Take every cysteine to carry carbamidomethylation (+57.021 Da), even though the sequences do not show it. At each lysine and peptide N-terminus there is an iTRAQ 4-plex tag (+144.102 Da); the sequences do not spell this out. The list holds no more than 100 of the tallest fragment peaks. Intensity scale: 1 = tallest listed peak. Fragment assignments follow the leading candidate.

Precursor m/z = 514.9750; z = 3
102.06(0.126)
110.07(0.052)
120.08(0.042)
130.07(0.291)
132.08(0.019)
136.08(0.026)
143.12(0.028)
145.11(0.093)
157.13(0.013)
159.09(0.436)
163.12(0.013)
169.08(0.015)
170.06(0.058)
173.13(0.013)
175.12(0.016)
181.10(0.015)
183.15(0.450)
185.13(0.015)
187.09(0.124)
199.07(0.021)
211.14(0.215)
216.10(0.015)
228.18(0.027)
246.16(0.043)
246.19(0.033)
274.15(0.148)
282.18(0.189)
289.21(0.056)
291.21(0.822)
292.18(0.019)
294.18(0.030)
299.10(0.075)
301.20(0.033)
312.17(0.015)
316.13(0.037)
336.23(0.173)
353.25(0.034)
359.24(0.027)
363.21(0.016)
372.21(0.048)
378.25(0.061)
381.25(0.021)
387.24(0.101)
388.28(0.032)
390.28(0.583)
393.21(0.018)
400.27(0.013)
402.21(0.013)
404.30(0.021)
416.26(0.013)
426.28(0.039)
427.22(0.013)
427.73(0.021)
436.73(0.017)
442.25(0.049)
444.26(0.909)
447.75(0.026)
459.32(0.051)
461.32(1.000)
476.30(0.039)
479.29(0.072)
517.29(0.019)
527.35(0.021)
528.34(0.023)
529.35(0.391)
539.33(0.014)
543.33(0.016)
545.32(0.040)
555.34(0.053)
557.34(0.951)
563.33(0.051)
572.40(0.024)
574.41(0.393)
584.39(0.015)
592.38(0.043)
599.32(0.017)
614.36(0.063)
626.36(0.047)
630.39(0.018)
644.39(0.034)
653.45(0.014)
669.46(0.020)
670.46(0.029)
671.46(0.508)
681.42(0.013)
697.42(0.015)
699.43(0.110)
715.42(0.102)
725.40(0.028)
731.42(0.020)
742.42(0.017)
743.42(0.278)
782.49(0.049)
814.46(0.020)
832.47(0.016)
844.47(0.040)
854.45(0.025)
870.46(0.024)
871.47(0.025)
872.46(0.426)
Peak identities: {"y1 +K": 291.21, "y2 +V": 390.28, "y3 +A": 461.32, "y4 +L": 574.41, "y5 +P": 671.46, "y5^2": 336.23, "b1 +E": 274.15, "b2 +L": 387.24, "b3 +G": 444.26, "b4 +I": 557.34, "b5 +W": 743.42, "b6 +E": 872.46, "y6-H2O": 782.49, "b4-H2O": 539.33, "b6-H2O": 854.45, "a1": 246.16, "a2": 359.24, "a3": 416.26, "a4": 529.35, "a5": 715.42, "a6": 844.47, "int(LA-CO)": 157.13, "int(PL-CO)": 183.15, "int(LA)": 185.13, "int(PL)": 211.14, "int(PLA)": 282.18, "int(WE)": 316.13, "int(PLAV)": 381.25, "imm. E": 102.06, "imm. W": 159.09, "tag ion": 145.11}
Candidates, best first:
  ELGIWEPLAVK	almost certain, 99%
Chemical formula: C68[13C]6H119N15[15N]2O18 | Precursor mass error: -1.9 ppm | Intensity explained: 78% | Source protein: T-complex protein 1 subunit gamma (Cct3, P80318) | Residues: 492-502 | Organism: Mus musculus

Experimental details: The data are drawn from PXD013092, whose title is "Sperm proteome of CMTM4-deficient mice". Taxonomy: Mus musculus. Cmtm4 knockout mice made by CRISPR-Cas9 show male infertility. Sperm proteins from pooled knockout and wild-type mice were compared by iTRAQ-labelled quantitative proteomics. Sample conditions: material: sperm; itraq mix: Cmtm4 knockout and wild type. Proteins were subjected to digestion with trypsin. Mass spectrometer: Q Exactive.